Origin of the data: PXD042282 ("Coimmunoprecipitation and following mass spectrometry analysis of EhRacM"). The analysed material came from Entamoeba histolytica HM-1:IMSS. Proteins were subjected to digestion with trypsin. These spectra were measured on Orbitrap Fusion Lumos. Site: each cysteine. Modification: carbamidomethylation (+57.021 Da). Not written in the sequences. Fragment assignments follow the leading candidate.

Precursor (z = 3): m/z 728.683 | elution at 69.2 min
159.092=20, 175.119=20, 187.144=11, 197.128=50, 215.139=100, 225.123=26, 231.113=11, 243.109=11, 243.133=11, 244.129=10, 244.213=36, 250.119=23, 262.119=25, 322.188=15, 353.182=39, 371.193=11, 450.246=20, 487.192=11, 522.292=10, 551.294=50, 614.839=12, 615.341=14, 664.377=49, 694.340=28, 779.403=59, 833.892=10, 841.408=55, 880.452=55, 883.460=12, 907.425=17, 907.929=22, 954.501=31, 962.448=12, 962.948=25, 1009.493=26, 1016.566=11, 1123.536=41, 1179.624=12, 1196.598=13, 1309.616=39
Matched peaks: {"a2": 215.139, "y6": 779.403, "y7": 880.452, "y4": 551.294, "y5": 664.377, "y9": 1123.536, "b3-18": 353.182, "y10": 1309.616, "y8": 1009.493, "b2-18": 225.123, "y15-17^2": 962.948, "FN internal": 262.119, "y14^2+i": 907.929, "y1": 175.119, "W immonium": 159.092, "y3": 450.246, "y14^2": 907.425, "y2": 322.188, "y15-18^2": 962.448, "b2": 243.133, "b3": 371.193, "y13^2": 833.892, "DK internal": 244.129}
First choice: EIQFNDKWNETDLTQFR (high, 99%)
Elemental formula: C97H142N26O32; Theoretical neutral mass: 2183.0283 Da; Share of listed intensity explained: 67%; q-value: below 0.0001; Protein match: V-type proton ATPase subunit C (EHI_092600, C4LV20); Residues: 85-101; Measured neutral mass: 2183.027 Da